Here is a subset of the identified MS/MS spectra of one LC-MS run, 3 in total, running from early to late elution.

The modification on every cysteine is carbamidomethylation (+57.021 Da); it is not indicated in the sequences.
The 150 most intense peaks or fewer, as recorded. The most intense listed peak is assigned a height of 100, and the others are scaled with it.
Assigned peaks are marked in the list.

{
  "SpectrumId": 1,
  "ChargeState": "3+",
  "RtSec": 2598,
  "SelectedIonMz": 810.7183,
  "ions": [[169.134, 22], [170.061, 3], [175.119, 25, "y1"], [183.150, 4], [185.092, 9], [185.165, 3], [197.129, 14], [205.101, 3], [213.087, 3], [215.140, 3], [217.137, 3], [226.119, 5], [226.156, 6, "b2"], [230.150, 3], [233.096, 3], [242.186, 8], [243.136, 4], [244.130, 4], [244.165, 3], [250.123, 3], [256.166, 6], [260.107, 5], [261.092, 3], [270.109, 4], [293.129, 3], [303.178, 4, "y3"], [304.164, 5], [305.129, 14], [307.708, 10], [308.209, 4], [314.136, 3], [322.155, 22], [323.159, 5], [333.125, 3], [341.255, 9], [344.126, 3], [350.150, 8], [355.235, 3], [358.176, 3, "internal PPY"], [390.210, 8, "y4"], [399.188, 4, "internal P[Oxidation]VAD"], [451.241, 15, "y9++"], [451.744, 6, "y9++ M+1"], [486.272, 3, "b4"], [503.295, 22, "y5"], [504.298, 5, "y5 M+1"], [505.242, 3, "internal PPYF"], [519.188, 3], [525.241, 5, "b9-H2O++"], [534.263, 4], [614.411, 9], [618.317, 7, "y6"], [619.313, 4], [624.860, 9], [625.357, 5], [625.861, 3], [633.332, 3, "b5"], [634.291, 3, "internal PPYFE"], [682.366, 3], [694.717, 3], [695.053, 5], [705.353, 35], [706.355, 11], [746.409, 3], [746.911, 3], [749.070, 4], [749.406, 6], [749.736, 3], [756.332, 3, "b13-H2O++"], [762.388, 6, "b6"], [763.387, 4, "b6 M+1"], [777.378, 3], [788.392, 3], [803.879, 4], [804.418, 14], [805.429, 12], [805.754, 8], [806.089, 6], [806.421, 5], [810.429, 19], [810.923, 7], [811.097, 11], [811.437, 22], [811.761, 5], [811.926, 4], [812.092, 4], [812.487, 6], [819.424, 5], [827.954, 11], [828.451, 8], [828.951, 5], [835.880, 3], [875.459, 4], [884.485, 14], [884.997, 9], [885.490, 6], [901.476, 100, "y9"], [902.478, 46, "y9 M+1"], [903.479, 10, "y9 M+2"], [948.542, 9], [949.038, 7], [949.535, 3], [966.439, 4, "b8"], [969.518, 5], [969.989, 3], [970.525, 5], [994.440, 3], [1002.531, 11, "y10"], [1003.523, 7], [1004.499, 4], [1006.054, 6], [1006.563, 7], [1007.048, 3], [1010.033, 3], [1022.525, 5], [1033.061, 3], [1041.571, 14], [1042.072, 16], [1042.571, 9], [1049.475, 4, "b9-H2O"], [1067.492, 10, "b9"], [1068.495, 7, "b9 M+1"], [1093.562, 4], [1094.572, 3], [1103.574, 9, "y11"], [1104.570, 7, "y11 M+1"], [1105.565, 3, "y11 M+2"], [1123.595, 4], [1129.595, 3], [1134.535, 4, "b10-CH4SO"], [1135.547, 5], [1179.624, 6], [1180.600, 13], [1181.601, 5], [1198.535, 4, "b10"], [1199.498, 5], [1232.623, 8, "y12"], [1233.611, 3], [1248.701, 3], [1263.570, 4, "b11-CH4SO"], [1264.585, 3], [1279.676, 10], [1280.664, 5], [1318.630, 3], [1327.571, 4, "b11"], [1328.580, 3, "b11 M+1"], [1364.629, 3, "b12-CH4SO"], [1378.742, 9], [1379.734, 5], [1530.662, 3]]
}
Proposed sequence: KPPYFEGM[Oxidation]TMETTP[Oxidation]VADISGAR
P(correct): 0.99
Next best: none close

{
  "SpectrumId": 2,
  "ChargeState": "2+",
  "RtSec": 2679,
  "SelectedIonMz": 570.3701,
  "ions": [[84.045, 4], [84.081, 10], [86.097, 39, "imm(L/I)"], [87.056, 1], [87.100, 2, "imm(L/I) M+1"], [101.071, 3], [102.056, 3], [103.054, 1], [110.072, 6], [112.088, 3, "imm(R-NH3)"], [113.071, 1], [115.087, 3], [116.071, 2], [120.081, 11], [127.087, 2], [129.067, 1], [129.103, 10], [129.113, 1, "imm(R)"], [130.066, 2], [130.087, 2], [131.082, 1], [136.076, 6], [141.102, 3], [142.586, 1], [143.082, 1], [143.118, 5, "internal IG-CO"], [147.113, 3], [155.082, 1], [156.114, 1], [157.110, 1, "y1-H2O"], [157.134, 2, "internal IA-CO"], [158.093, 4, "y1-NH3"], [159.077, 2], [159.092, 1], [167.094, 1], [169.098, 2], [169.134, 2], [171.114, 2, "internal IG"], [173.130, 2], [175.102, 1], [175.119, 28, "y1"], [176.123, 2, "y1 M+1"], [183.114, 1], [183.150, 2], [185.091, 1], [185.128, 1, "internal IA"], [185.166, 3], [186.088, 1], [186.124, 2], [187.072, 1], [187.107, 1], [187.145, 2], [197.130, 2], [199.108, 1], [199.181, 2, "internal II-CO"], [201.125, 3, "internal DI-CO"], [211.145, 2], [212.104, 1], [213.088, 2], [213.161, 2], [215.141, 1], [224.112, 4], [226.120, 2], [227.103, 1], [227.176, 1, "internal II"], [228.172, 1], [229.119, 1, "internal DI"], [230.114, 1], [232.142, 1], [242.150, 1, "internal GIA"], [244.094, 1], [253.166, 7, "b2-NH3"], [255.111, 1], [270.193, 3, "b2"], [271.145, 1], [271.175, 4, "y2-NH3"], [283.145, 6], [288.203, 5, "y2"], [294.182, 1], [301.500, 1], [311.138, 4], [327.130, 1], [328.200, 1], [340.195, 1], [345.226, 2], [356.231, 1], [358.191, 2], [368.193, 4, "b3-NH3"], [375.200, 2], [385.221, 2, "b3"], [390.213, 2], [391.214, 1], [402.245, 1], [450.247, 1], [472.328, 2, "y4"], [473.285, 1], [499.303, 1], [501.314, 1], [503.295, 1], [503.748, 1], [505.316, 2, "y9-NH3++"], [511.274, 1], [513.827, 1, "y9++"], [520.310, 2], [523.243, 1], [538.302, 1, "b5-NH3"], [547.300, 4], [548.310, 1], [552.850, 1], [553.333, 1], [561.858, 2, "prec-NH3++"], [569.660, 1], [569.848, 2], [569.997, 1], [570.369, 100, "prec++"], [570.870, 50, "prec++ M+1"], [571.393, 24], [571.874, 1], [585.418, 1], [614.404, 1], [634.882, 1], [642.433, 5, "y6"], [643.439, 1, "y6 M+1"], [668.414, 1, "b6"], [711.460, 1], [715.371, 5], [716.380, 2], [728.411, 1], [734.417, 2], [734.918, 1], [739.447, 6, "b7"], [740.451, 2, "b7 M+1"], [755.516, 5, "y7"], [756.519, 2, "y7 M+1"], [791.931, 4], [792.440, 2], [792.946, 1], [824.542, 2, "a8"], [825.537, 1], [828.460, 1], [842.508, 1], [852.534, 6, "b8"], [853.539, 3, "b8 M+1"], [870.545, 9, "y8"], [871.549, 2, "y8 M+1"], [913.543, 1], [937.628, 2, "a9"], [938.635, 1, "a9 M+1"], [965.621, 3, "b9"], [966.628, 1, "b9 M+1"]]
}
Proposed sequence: LRDIGIAIIR
P(correct): 0.99
Next best: none close

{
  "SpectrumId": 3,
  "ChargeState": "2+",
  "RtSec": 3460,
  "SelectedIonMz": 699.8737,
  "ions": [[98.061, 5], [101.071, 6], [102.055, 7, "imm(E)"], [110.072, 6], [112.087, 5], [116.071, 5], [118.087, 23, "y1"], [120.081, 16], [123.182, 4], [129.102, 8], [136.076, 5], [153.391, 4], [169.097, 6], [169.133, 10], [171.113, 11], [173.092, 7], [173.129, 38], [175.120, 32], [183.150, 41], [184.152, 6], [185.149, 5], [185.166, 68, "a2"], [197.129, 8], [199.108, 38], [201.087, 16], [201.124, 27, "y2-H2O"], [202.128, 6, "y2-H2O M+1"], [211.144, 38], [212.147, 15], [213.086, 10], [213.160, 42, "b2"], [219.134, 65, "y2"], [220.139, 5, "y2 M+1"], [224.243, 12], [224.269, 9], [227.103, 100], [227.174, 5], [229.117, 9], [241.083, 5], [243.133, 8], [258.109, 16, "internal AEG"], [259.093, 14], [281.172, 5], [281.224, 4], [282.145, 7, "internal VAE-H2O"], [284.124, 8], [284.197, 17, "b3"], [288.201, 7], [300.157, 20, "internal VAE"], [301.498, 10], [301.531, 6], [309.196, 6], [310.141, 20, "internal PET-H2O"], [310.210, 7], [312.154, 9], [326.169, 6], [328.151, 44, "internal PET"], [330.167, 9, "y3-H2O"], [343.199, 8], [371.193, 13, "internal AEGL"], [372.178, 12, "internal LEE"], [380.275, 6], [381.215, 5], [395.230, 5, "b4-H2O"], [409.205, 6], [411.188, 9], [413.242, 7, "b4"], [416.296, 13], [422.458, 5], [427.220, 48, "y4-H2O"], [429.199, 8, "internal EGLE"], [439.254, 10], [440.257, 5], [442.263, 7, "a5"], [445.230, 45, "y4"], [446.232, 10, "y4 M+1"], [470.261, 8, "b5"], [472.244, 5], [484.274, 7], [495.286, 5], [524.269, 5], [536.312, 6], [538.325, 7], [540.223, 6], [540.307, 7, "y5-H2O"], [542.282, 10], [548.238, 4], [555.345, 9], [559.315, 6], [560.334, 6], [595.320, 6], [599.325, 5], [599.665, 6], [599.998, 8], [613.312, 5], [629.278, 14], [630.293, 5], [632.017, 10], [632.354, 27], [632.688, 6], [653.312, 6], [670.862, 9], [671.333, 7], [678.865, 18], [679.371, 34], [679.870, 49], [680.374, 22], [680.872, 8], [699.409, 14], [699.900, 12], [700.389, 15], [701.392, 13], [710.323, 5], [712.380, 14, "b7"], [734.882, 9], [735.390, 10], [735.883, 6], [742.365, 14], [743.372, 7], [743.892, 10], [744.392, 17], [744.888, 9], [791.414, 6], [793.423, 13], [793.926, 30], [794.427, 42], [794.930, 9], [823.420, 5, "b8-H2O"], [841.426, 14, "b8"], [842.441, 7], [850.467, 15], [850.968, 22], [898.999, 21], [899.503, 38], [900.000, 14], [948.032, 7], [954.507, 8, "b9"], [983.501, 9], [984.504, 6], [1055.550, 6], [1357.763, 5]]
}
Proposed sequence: LVAEGLEELPETV
P(correct): 0.99
Next best: none close

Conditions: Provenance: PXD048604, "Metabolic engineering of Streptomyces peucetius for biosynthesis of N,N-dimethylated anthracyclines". The specimen is from Streptomyces peucetius subsp. caesius. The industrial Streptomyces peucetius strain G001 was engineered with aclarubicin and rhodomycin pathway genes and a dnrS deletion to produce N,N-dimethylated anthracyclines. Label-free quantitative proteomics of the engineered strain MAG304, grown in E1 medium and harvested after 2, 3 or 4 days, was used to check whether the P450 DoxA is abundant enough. Protein digestion was performed with trypsin. Setup: Q Exactive HF, HCD.